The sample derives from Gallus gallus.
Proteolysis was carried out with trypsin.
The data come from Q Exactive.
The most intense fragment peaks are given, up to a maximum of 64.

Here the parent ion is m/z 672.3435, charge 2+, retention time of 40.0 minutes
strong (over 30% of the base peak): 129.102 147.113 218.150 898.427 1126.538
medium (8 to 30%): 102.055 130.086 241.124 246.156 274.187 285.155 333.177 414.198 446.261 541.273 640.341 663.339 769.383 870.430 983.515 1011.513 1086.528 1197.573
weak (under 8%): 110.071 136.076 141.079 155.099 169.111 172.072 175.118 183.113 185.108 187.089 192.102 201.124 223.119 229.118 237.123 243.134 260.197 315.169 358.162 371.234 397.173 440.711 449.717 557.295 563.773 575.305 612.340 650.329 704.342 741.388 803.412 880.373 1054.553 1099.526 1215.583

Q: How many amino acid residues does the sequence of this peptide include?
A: 12 residues.

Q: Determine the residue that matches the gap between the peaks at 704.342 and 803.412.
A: It works out to 99.070, which fits valine (V) (residue mass 99.068).

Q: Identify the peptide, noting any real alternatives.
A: TRGPEVEELDAK, near certain

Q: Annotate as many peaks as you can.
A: 102.055: imm E; 129.102: y1-H2O; 130.086: y1-NH3; 147.113: y1; 201.124: y2-NH3; 218.150: y2; 229.118: int(EV); 243.134: int(EL); 315.169: y3-H2O; 333.177: y3; 358.162: int(EVE); 440.711: b8-H2O^2; 446.261: y4; 449.717: b8^2; 541.273: b5; 557.295: y5-H2O; 563.773: b10^2; 575.305: y5; 640.341: b6; 663.339: precursor-H2O^2; 704.342: y6; 741.388: a7; 769.383: b7; 803.412: y7; 870.430: a8; 898.427: b8; 983.515: a9; 1011.513: b9; 1086.528: y10; 1126.538: b10; 1197.573: b11

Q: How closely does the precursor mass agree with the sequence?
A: By calculation the m/z is 672.3437, which means an error of -0.3 ppm.

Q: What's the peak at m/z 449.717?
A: The peak at m/z 449.717 is b8^2: the first 8 residues (TRGPEVEE), charge 2+.